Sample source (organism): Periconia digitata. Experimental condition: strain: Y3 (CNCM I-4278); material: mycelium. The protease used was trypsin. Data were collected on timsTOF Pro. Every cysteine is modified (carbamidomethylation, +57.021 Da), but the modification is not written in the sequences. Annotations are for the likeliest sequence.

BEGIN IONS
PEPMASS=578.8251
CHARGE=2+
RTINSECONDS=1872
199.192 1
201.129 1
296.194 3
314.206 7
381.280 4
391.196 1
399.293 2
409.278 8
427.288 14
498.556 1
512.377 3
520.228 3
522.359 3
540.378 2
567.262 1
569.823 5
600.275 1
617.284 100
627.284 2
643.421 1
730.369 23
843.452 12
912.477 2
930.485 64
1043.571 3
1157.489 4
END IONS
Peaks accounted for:
mz,ion
391.196,y3+
520.228,y4+
617.284,y5+
730.369,y6+
843.452,y7+
930.485,y8+
1043.571,y9+
314.206,b3+
427.288,b4+
540.378,b5+
912.477,y8-H2O+
296.194,b3-H2O+
409.278,b4-H2O+
522.359,b5-H2O+
399.293,a4+
512.377,a5+
569.823,precursor-H2O++
Proposed peptides:
* LLSLIPEESR (confidence 0.99)
Mass error: -12.3 ppm
Source protein: Large ribosomal subunit protein uL15 (PDIGIT_LOCUS4917, A0A9W4UA49)
Position in protein: 78-87